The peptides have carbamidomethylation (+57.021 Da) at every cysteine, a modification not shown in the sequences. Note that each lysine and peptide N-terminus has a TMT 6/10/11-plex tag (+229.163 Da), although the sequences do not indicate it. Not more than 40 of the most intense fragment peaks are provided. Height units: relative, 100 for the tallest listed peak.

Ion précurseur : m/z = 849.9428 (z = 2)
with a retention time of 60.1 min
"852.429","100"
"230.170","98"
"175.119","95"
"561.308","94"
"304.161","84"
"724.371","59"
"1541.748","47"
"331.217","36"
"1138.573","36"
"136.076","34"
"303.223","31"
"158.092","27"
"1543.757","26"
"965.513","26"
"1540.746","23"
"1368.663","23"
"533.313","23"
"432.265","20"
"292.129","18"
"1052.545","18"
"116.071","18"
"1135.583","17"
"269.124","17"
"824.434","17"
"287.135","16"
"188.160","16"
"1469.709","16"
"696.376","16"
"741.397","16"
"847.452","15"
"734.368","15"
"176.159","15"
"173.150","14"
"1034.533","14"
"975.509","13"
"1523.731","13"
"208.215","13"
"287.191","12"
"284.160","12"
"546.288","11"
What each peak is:
* 175.12 = y1
* 304.16 = y2
* 546.29 = y4
* 734.37 = y6
* 847.45 = y7
* 975.51 = y8
* 1138.57 = y9
* 1368.66 = y11
* 331.22 = b1
* 432.27 = b2
* 561.31 = b3
* 724.37 = b4
* 852.43 = b5
* 965.51 = b6
* 1052.55 = b7
* 158.09 = y1-NH3
* 287.14 = y2-NH3
* 1034.53 = b7-H2O
* 1135.58 = b8-H2O
* 303.22 = a1
* 533.31 = a3
* 696.38 = a4
* 824.43 = a5
* 292.13 = internal YQ
* 136.08 = imm(Y)
* 230.17 = intact tag
Proposed peptides:
  TTEYQLSTLEER (very strong)
Modified residues: only the fixed ones; Explained intensity: 79%; Backbone bonds with an ion: 10 of 11; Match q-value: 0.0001; From protein: Keratin, type I cytoskeletal 20 (KRT20, P35900); Location: 381-392; Species: Homo sapiens; Neutral mass: 1697.871 Da; Order not fixed by the main ion series: L9-E10

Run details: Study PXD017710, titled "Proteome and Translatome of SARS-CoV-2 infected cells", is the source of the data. The sample is from Homo sapiens. Sample details: run type: fraction series; material: cells; fraction: 1. The proteins were cleaved with trypsin. The instrument in this experiment was Q Exactive HF; ions were fragmented by HCD.